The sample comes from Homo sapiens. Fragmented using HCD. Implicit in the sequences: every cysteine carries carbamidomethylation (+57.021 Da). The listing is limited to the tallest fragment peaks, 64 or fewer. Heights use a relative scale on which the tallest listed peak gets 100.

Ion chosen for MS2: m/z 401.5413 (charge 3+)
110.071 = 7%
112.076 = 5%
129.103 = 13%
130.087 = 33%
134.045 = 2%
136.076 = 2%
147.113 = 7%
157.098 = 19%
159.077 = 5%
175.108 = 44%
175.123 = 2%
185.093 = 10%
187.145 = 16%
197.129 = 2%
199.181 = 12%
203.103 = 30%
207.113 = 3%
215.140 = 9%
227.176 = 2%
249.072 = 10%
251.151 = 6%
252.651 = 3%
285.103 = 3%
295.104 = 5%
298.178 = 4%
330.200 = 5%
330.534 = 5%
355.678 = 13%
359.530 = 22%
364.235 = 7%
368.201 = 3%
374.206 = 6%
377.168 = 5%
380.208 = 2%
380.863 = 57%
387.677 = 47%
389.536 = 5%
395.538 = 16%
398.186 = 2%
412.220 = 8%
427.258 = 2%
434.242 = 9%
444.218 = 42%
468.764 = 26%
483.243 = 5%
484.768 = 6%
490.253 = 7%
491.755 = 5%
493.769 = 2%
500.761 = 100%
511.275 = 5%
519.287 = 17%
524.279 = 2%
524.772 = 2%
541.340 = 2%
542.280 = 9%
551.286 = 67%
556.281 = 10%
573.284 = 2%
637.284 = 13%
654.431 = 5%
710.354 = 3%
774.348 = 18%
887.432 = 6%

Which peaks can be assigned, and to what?
110.071 is immonium H; 134.045 is y1; 175.108 is a2; 185.093 is b2-H2O; 187.145 is internal TL-CO; 197.129 is internal TL-H2O; 199.181 is internal LL-CO; 203.103 is b2; 215.140 is internal TL; 227.176 is internal LL; 249.072 is y2; 251.151 is internal LH; 285.103 is internal HM[Oxidation]; 298.178 is b3-H2O; 355.678 is y6-CH4SO++; 364.235 is internal LLH; 377.168 is y3; 380.208 is precursor-CH4SO+++; 387.677 is y6++; 395.538 is precursor-H2O+++; 398.186 is internal LHM[Oxidation]; 412.220 is y7-CH4SO++; 444.218 is y7++; 468.764 is y8-CH4SO++; 490.253 is y4; 491.755 is y8-H2O++; 500.761 is y8++; 519.287 is y9-CH4SO++; 542.280 is y9-H2O++; 551.286 is y9++; 637.284 is y5; 774.348 is y6; 887.432 is y7

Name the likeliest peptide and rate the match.
TTLLHM[Oxidation]LKDD 99%

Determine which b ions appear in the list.
b2.